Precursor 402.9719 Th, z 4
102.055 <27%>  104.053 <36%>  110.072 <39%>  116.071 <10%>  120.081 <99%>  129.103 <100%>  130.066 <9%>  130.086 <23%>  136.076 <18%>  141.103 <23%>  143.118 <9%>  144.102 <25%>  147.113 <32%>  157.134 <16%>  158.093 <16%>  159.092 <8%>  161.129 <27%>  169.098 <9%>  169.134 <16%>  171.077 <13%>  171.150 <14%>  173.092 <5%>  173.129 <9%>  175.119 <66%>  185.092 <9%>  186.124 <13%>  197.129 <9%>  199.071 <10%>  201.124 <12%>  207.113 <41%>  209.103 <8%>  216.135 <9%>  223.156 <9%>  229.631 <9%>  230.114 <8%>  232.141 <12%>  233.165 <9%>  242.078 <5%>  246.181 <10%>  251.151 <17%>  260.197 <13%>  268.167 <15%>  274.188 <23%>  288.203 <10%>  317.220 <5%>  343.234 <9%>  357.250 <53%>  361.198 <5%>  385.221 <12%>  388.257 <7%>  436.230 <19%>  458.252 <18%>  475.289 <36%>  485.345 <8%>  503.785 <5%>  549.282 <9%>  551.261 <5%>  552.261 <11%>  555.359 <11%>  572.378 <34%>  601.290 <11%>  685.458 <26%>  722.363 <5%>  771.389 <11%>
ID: unidentified

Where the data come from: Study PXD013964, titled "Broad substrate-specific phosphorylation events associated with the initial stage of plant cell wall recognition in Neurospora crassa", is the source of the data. Sample species: Neurospora crassa. Experimental condition: strain: FGSC 2489; genotype: wild type; medium: Vogel's salts, pre-grown on 2% sucrose; treatment: D-galacturonic acid + L-rhamnose; dose: 1 mM each; time: 2 minute. Protease for the digest: trypsin. Data were collected on Q Exactive.